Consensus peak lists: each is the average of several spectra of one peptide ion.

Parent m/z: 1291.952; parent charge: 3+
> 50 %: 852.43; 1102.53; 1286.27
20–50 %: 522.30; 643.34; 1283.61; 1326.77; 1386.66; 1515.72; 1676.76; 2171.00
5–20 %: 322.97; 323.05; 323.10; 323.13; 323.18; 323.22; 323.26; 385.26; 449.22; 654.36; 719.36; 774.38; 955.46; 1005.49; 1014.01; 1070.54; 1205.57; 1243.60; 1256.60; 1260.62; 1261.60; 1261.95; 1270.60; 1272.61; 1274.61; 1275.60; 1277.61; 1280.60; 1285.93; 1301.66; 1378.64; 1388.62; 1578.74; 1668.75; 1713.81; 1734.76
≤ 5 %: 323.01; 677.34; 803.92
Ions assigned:
522.30,y4
955.46,y8
1102.53,y9
1388.62,y12
1734.76,y15
2171.00,y19
449.22,b3
719.36,b5
852.43,b15^2+
1014.01,b18^2+
1070.54,b19^2+
1243.60,b22^2+
1386.66,b25^2+
1676.76,b30^2+
1270.60,y23-NH3^2+
1005.49,b18-NH3^2+
1285.93,p-H2O^3+
1286.27,p-NH3^3+
Shortlist:
- YRENRPGYPAIAISDVSHISC(cam)VGNDFGFNDIFSR (0.90)
PTMs: carbamidomethylation on C21
Theoretical neutral mass: 3872.8329 Da
Matched intensity: 58%
Cleavages seen: 9 of 33
Species: Escherichia coli
Order not fixed by the main ion series: Y1-E3, N4-R5, P6-D15, V16-H18, S20-V22, G23-D25, G27-D30, I31-R34

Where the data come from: The specimen is from Escherichia coli. Fragmentation by HCD.